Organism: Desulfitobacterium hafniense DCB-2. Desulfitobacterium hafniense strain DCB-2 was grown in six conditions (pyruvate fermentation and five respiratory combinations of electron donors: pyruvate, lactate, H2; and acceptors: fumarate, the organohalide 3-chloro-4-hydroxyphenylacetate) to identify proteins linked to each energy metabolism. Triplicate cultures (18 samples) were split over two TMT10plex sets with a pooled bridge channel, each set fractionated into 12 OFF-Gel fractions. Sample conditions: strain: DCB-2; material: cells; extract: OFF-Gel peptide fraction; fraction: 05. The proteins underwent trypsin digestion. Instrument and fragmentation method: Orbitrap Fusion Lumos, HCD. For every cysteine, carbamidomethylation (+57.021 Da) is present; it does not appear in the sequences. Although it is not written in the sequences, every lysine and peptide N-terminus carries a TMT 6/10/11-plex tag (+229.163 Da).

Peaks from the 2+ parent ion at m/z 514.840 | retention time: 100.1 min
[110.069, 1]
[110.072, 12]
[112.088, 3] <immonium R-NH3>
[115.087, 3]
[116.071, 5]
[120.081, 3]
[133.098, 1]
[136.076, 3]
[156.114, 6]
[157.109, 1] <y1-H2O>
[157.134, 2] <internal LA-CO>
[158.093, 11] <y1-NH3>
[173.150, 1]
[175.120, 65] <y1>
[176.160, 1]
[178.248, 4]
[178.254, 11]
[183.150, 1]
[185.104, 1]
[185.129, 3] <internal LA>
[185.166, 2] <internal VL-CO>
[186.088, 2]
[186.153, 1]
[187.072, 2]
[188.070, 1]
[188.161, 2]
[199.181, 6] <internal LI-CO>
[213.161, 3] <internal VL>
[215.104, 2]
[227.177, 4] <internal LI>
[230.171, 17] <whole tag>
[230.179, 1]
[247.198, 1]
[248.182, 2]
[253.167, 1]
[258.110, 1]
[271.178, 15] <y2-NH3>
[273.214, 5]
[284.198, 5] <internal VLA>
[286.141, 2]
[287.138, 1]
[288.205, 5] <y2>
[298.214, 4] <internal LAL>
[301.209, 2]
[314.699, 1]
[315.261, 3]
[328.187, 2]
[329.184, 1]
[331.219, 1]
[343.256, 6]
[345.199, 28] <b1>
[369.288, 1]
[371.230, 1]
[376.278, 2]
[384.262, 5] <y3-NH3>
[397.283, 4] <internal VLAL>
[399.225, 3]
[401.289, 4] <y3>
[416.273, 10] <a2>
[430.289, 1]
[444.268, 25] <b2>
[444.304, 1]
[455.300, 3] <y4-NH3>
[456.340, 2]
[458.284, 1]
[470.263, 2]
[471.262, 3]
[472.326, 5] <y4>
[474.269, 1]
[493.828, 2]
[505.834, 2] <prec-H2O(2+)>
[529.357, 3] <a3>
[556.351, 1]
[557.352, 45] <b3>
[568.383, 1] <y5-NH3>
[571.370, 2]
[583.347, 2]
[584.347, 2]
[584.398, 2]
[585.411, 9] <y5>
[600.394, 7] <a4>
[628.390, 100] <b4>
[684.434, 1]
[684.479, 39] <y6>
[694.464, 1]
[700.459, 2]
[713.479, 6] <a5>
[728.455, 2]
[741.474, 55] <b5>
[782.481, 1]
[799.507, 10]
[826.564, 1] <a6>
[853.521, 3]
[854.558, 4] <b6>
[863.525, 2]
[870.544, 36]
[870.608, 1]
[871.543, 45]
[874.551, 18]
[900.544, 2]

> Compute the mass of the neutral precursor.
1027.665 Da. Working: subtract the proton mass 1.00728 from the m/z, then multiply by 2.

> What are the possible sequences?
DVLALIR
How sure: confident, 99%
Lower-ranked matches: none in contention

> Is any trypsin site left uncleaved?
None were missed.

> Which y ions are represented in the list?
y1, y2, y3, y4, y5 and y6.

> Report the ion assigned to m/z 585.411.
m/z 585.411: y5, the last 5 residues (LALIR), charge 1+.